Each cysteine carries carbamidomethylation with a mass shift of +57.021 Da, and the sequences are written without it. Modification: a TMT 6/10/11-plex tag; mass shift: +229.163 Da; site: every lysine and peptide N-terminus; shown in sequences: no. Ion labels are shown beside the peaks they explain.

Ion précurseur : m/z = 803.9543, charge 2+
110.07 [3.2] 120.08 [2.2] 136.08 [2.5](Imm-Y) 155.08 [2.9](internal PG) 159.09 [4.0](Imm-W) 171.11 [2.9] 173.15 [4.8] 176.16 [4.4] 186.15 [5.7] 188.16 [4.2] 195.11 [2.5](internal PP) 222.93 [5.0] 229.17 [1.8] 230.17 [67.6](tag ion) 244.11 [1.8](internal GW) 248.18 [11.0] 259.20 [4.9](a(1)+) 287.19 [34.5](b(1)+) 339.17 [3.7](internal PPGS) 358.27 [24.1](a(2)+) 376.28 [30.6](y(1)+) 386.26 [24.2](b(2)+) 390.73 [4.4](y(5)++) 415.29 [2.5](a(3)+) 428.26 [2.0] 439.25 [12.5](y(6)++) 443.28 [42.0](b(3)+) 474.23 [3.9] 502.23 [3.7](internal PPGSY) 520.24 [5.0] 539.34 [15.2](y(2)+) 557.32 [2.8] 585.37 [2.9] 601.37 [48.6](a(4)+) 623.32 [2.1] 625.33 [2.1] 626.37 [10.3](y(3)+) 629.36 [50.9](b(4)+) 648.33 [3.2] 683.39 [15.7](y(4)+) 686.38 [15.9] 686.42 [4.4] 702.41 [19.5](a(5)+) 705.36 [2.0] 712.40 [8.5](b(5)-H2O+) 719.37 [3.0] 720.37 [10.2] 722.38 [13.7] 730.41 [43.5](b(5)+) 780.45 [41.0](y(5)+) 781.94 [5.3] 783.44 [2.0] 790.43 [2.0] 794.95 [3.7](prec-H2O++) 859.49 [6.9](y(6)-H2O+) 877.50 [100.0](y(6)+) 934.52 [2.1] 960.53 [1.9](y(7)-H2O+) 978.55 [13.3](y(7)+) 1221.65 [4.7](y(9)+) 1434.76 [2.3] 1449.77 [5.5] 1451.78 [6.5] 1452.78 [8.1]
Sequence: GVGWTPPGSYK, very strong, 99%
Error: +1.2 ppm | Order not shown by the fragments: none

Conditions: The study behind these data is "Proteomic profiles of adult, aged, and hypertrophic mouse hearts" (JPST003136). The sample under study is from Mus musculus. Sample conditions: strain: C57BL/6J; material: heart left ventricle. Proteolysis: trypsin. The mass spectrometer used was Q Exactive, with HCD as the fragmentation method.